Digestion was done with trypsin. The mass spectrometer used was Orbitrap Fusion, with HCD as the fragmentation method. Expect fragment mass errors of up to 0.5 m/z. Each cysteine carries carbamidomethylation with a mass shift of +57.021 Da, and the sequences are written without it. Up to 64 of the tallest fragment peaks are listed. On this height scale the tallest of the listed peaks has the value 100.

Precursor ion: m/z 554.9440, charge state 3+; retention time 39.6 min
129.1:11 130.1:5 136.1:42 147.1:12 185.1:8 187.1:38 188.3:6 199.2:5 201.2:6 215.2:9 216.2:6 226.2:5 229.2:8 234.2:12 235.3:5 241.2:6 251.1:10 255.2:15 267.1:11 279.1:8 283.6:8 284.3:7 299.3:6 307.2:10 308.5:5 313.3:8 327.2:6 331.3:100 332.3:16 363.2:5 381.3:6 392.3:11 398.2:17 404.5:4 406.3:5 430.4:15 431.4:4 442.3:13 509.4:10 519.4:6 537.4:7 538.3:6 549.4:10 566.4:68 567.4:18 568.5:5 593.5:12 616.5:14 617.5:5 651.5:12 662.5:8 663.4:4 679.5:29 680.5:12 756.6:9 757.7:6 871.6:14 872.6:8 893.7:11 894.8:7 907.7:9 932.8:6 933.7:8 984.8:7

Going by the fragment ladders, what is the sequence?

At charge 3+, a precursor m/z of 554.9440 gives a neutral mass of 1661.810 Da.

y ions: C-terminus first, starting mass water plus a proton (19.018):
y1 147.1: +128.1 = K/Q
y2 234.2: +87.1 = S
y3 331.3: +97.1 = P
y4 430.4: +99.1 = V
y5 593.5: +163.1 = Y
y6 756.6: +163.1 = Y
y7 871.6: +115.0 = D
y8 984.8: +113.2 = L/I
Subtracting the last y ion from MH+: 678.0 = a stretch of undetermined residues

Start at 1.007 (a proton) and follow the b series from the N-terminus:
b2 267.1: +266.1 = a gap, perhaps E + H
b3 381.3: +114.2 = N
b4 509.4: +128.1 = K/Q
b5 566.4: +57.0 = G
b6 679.5: +113.1 = L/I
b8 907.7: +228.2 = a gap, perhaps D + L/I, or E + V, or M + P, or N + N

These steps get as far as [266.1]N(K/Q)GLLDYYVPS(K/Q), leaving the gaps open. Read L as L or I.

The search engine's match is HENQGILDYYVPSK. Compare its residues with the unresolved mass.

HE weighs 266.102, for the gap of 266.1.
The peptide's calculated mass is 1661.805 Da.

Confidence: 99%
Labelled peaks:
y1-18	129.1
imm Y	136.1
y1	147.1
y2	234.2
b4^2	255.2
b2	267.1
b5^2	283.6
y3-18	313.3
y3	331.3
b3-18	363.2
b3	381.3
y4	430.4
y4 13C	431.4
b4	509.4
b5	566.4
b5 13C	567.4
y5	593.5
b6-17	662.5
b6-17 13C	663.4
b6	679.5
b6 13C	680.5
y6	756.6
y6 13C	757.7
y7	871.6
y7 13C	872.6
b8	907.7
y8	984.8